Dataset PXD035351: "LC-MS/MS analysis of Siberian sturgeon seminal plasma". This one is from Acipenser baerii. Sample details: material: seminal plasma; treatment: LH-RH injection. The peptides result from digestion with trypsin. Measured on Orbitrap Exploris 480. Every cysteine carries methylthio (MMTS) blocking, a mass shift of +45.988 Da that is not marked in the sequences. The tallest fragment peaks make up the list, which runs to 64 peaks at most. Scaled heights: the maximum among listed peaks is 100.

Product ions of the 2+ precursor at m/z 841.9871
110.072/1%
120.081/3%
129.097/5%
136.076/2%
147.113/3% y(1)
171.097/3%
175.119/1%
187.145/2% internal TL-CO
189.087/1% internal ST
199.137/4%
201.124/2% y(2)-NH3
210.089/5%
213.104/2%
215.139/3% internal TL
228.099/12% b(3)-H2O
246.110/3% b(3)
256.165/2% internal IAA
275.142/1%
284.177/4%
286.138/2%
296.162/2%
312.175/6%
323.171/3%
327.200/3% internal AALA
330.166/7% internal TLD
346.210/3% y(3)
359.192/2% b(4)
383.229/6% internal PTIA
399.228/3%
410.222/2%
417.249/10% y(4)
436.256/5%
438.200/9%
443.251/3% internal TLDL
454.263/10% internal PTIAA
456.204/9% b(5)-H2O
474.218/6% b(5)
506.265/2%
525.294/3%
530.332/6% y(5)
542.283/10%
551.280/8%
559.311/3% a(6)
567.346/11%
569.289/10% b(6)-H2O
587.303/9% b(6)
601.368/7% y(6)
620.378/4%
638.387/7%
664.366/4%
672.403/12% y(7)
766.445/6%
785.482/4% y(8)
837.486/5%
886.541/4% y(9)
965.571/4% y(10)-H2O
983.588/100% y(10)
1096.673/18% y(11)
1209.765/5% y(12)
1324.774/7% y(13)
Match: GSTLDLLPTIAALAQAK - very high, 99%
Chemical formula: C75H131N19O24
Theoretical neutral mass: 1681.9614 Da
Mass error: -1.1 ppm
Bonds covered: 13 of 16
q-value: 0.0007
Measured neutral mass: 1681.960 Da
Cleavage: one end was not made by the enzyme